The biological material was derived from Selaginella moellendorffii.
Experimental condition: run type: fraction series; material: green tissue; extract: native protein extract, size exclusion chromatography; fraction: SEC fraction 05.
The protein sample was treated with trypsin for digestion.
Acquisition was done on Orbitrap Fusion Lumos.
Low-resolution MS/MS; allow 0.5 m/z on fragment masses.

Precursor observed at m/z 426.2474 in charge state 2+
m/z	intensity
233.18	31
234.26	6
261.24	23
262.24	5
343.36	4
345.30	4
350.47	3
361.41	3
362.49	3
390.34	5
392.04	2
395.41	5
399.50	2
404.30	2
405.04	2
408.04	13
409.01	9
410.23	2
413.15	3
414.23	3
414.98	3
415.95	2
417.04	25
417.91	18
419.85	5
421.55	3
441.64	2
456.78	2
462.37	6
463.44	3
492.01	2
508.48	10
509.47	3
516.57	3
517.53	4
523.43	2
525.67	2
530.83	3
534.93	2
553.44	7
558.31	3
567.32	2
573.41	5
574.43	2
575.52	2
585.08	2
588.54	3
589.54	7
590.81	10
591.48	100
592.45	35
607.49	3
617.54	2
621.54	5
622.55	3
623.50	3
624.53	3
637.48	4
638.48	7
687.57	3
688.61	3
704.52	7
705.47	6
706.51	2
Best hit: FLETTIK
Match confidence: confident
Not ruled out: n/a
PTMs: none
Formula: C40H66N8O12
Calculated monoisotopic mass: 850.4800 Da
Mass error: +0.3 ppm
Stretches of unproven order: T5-K7
Labelled peaks:
- 233.18: a2
- 261.24: b2
- 343.36: y3-H2O
- 361.41: y3
- 390.34: b3
- 417.04: precursor-H2O++
- 462.37: y4
- 463.44: y4 isotope
- 573.41: y5-H2O
- 591.48: y5
- 704.52: y6